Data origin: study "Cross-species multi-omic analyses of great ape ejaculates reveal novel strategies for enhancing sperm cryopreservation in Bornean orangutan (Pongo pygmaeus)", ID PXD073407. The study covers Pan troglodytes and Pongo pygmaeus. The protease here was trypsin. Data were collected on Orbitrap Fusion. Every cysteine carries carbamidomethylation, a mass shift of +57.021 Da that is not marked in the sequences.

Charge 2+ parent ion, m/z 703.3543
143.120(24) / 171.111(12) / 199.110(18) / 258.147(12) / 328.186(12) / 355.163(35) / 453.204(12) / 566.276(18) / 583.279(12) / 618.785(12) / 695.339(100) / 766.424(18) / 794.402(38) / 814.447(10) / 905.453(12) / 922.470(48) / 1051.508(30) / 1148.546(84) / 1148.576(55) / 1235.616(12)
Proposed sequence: GLSPEQVEVYER
Certainty: firm, 99%
Alternatives: -
Modified residues: none; Bond coverage: 6 of 11; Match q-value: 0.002; Protein match: Protamine-2 (PRM2, P35301); Residues: 35-46; Measured neutral mass: 1404.694 Da; Cleavage: one end was not made by the enzyme; Residues the ladder does not order: G1-L2, E8-R12
Peaks accounted for:
mz,ion
695.339,y(5)
1148.546,y(9)
922.470,y(7)
794.402,y(6)
355.163,int. PEQ
1051.508,y(8)
143.120,a(2)
566.276,y(9)-NH3++
171.111,b(2)
258.147,b(3)
328.186,int. VEV
905.453,y(7)-NH3